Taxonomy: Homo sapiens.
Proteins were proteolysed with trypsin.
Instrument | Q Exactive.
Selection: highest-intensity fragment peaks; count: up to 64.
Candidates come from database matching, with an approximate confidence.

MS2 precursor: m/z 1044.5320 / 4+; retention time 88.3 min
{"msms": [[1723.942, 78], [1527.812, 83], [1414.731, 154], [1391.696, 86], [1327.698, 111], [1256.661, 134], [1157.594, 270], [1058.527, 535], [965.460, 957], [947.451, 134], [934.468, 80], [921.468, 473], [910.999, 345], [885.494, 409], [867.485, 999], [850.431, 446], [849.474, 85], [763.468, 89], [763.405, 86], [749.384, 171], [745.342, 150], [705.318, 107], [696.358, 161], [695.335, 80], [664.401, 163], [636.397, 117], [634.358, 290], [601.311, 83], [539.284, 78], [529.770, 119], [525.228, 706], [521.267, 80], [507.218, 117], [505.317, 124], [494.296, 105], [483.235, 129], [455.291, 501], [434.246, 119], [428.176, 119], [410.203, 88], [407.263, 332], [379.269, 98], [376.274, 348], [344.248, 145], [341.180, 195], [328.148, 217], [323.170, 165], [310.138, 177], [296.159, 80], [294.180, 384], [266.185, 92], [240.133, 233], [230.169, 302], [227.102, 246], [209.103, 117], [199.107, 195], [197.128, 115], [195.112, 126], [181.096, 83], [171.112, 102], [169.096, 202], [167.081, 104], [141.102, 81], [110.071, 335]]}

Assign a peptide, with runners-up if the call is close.
(tmt)-RS(ph)PLSDPPSQDPTPAATPETPPVISAVVHATDEEK(tmt)
Chance of being right: 0.98
Not ruled out: -

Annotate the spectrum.
867.485 is b6-98, 965.460 is b6, 525.228 is int PPSQD, 1058.527 is y7, 455.291 is b2-98, 921.468 is y6, 850.431 is b5, 294.180 is int PPV, 376.274 is y1, 910.999 is y15(2+), 110.071 is immonium H, 407.263 is int PPVI, 230.169 is whole tag, 634.358 is y3, 1157.594 is y8, 227.102 is int PE, 240.133 is int PAA, 328.148 is int TPE, 169.096 is int PA, 199.107 is int PT, 341.180 is int TPAA, 310.138 is int DPP, 749.384 is y4, 696.358 is b11-98(2+), 1414.731 is y11, 745.342 is b11(2+), 1256.661 is y9, 947.451 is b6-18, 483.235 is b6(2+), 195.112 is int PP, 505.317 is y2, 434.246 is b6-98(2+), 529.770 is y7(2+), 428.176 is int PSQD, 209.103 is int HA, 197.128 is int PV, 1327.698 is y10, 494.296 is int PPVIS, 171.112 is int AV, 410.203 is int PPSQ, 763.405 is b4, 1391.696 is b11-98, 1527.812 is y12, 181.096 is int PT-18, 141.102 is int PA-28, 296.159 is int PTP, 1723.942 is y14

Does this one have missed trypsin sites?
1: after R1.

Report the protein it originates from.
Transforming acidic coiled-coil-containing protein 2 (TACC2, O95359), residues 2439 to 2473.

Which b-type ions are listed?
b4, b5, b6 and b11.

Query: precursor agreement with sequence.
Calculation gives m/z 1044.5292, hence an error of +2.7 ppm.